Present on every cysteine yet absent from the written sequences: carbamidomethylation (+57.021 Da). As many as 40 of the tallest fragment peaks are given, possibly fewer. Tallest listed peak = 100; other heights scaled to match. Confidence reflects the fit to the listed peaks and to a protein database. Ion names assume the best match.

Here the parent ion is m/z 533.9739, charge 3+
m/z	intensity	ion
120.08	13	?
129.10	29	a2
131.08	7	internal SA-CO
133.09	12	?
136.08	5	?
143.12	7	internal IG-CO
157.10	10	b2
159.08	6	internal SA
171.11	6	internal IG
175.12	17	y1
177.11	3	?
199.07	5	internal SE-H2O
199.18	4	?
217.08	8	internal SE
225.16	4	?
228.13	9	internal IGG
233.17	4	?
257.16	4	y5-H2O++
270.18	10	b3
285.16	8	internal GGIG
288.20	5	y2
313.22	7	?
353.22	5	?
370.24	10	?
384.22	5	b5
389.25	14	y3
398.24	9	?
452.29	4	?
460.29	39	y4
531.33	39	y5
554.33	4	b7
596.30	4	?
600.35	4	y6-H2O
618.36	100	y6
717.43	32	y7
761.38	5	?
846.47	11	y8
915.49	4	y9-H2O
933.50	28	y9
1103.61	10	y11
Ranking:
1) GVIGGIGLSEVSAATIR (prob. 0.99)
Monoisotopic mass: 1598.8992 Da
Error: +0.4 ppm
Order taken from the database: G1-V2

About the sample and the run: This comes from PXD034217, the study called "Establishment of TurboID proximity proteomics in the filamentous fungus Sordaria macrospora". Sample from Sordaria macrospora. Conditions of this sample: material: mycelium; medium: Sordaria Westergaard's medium with 50 nM biotin and 40 mg/L arginine; time: 4 days growth; treatment: biotin boost 10 µM, 30 min; extract: biotin affinity purification (Strep-Tactin). For digestion, trypsin was used. Instrument used: Q Exactive HF. Multiply charged fragments may be listed at their singly charged m/z, since the data were charge-deconvoluted.